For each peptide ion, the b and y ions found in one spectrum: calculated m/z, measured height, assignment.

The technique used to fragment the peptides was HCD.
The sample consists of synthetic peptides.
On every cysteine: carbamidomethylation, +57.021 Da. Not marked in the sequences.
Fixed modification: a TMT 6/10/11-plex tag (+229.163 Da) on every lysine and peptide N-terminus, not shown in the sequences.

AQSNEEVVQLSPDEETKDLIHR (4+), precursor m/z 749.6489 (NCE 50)
175.119,62 y1
301.207,62 b1
312.178,12 y2
425.262,7 y3
429.266,70 b2
516.298,34 b3
538.346,41 y4
556.343,3 y7++
620.864,1 y8++
630.341,66 b4
637.344,1 y14+++
653.373,5 y5
685.385,7 y9++
703.390,7 y16+++
742.899,2 y10++
759.383,85 b5
791.425,3 y11++
834.941,1 y12++
888.426,100 b6
987.494,18 b7
1086.563,3 b8
1214.621,2 b9
1484.791,1 y10

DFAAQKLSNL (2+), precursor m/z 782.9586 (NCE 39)
246.145,1 y2
345.197,100 b1
492.266,41 b2
560.332,72 b6++
563.303,54 b3
616.874,34 b7++
634.340,42 b4
660.390,23 b8++
717.411,30 b9++
762.398,35 b5
803.519,17 y5
931.577,10 y6
1002.615,11 y7
1073.652,9 y8
1119.656,3 b6
1220.720,9 y9

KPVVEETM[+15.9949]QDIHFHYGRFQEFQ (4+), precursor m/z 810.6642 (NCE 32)
147.076,50 y1
294.145,12 y2
294.218,42 b1++
392.278,21 b3++
441.812,29 b4++
506.334,21 b5++
551.246,4 y4
570.855,21 b6++
587.428,29 b1
606.283,12 y9++
621.379,25 b7++
628.010,29 b12+++
677.032,12 b13+++
679.817,8 y10++
694.897,12 b8++
748.347,29 y11++
758.926,17 b9++
804.889,54 y12++
816.439,100 b10++
872.981,38 b11++
911.437,33 y7
941.511,8 b12++
982.837,8 b20+++
1074.500,38 y8
1211.559,46 y9
1358.628,29 y10

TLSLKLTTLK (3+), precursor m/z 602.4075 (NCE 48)
331.218,100 b1
376.276,99 y1
444.302,50 b2
489.360,34 y2
501.342,34 b5++
531.334,65 b3
557.884,11 b6++
581.402,5 y6++
590.407,28 y3
608.407,11 b7++
637.944,2 y7++
644.418,26 b4
658.931,7 b8++
681.460,5 y8++
691.455,35 y4
738.002,6 y9++
804.539,22 y5
1001.676,3 b5
1114.760,2 b6